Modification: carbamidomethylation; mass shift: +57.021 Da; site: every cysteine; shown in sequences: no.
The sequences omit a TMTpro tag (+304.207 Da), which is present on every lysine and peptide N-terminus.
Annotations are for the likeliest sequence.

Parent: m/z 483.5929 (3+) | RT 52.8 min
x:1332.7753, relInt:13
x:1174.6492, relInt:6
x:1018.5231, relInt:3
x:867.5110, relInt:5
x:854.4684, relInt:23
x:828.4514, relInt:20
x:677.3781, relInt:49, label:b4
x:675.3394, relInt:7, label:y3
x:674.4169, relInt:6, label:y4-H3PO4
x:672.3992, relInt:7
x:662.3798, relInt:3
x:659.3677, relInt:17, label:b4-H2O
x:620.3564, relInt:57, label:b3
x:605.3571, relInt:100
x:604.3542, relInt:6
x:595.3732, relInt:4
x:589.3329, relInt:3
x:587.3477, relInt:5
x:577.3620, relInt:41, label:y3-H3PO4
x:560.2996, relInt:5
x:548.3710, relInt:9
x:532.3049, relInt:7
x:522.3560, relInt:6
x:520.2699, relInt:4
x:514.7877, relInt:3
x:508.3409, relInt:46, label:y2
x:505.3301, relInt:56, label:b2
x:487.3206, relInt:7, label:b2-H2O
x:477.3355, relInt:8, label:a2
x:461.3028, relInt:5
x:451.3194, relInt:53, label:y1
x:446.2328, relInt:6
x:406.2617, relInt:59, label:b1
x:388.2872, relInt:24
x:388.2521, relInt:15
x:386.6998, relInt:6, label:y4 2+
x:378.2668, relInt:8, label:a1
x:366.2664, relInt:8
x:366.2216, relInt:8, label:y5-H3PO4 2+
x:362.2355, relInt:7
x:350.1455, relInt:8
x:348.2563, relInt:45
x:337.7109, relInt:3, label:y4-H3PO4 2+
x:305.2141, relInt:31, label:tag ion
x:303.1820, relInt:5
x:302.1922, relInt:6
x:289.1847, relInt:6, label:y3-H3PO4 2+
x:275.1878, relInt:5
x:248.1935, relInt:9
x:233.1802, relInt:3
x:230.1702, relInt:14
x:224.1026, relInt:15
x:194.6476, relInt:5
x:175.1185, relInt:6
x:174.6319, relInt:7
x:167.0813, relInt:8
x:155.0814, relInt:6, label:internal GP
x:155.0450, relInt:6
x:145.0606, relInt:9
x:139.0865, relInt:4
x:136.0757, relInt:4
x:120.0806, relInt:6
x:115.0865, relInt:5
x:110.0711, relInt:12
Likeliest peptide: TVDGPS(+79.97)GK
Posterior probability: 99%
Calculated monoisotopic mass: 1447.7569 Da | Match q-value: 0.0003 | Order not fixed by the main ion series: none

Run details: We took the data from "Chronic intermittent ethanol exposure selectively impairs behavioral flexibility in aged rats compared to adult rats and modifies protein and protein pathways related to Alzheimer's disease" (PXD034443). The sample was sourced from Rattus norvegicus. The sample: material: hippocampus; time: aged (70 weeks old at start); extract: phosphopeptide enrichment; tmt mix: ethanol gavage and water gavage rats; fraction: 5. The peptides result from digestion with trypsin. Measurements were performed with Q Exactive HF as the instrument.